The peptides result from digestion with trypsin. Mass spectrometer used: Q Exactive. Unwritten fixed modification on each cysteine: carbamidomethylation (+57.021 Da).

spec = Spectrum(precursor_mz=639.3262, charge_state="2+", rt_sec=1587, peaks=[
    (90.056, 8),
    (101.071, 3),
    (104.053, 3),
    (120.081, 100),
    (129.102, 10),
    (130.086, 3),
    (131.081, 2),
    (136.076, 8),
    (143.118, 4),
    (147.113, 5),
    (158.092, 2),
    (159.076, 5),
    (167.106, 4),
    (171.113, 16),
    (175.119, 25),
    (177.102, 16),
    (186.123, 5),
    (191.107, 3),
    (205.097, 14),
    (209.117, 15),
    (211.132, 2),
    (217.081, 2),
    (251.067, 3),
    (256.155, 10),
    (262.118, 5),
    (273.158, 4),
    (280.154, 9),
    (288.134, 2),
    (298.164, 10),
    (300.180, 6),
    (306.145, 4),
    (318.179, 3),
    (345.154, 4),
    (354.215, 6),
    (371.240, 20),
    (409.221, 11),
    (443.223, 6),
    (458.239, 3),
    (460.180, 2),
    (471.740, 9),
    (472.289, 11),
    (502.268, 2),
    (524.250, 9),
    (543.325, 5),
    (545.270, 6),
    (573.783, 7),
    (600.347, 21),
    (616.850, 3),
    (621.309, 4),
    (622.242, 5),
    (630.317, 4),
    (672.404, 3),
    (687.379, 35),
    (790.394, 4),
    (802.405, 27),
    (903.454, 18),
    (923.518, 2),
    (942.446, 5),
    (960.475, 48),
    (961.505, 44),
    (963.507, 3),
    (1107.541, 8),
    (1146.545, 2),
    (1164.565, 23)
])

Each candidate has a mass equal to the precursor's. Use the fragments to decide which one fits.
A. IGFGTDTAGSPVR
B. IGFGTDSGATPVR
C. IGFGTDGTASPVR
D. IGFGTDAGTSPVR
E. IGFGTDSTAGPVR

Candidate B. Matched b and y ions per candidate: 10 for A, 13 for B, 10 for C, 10 for D and 11 for E.

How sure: 99%
Matched peaks:
mz,ion
175.12,y1
371.24,y3
472.29,y4
543.33,y5
600.35,y6
687.38,y7
802.41,y8
903.45,y9
960.48,y10
1107.54,y11
1164.57,y12
171.11,b2
318.18,b3
158.09,y1-NH3
354.22,y3-NH3
443.22,y9-H2O^2
471.74,y10-H2O^2
545.27,y11-H2O^2
1146.55,y12-H2O
573.78,y12-H2O^2
458.24,b5-H2O
143.12,a2
630.32,precursor-H2O^2
131.08,int(GT-CO)
159.08,int(GT)
177.10,int(GF-CO)
205.10,int(GF)
217.08,int(TD)
262.12,int(GFG)
288.13,int(FGT-H2O)
306.15,int(FGT)
120.08,imm(F)